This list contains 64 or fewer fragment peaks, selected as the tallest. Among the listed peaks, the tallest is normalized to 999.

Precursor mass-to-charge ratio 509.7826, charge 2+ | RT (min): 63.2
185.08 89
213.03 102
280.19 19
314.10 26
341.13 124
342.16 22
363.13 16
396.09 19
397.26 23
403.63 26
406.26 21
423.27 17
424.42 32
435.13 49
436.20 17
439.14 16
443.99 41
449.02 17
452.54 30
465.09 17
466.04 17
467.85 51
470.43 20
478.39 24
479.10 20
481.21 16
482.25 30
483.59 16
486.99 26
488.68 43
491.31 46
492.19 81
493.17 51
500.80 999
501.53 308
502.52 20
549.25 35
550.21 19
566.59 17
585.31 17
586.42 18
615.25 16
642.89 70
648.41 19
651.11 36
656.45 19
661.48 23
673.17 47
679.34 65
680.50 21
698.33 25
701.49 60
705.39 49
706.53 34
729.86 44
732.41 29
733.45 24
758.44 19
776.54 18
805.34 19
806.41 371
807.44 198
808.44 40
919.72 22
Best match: VLTGVWSEK, probability 99%
Precursor error: +1.1 ppm
Bond coverage: 3 of 8
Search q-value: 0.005
From protein: Phosphoserine aminotransferase (serC, A0A7V9Z663)
Neutral mass: 1017.551 Da
Termini: one end was not made by the enzyme
Ion assignments: precursor-H2O²⁺ (500.80), y7 (806.41), y7+i (807.44), b2 (213.03), a2 (185.08), y6 (705.39), y4 (549.25), b3 (314.10), b5 (470.43)

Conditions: Sample organism: Thermaerobacillus caldiproteolyticus. Secreted proteases of a thermophilic deep-sea hydrothermal vent bacterium were surveyed to understand its role in organic nitrogen degradation. The strain was grown in casein medium and the culture supernatant proteome was analysed in a single run. Culture supernatant after 12 h at 55°C in casein medium; proteins precipitated with TCA/acetone, denatured in guanidine-HCl, reduced, alkylated, trypsin digested, ZipTip C18 desalted; LC-MS/MS on LTQ Orbitrap Elite. Experimental condition: strain: 1A02591; material: culture supernatant (secretome); medium: casein medium (0.3% casein, 0.2% yeast extract, artificial seawater, pH 7.5); time: 12 h growth at 55°C; extract: TCA/acetone precipitated proteins, trypsin digest; genome: JAEILW000000000. Protease used: trypsin. Fragmentation was carried out by CID, with LTQ Orbitrap Elite as the instrument. Fragment masses are of low resolution, good to about 0.5 m/z.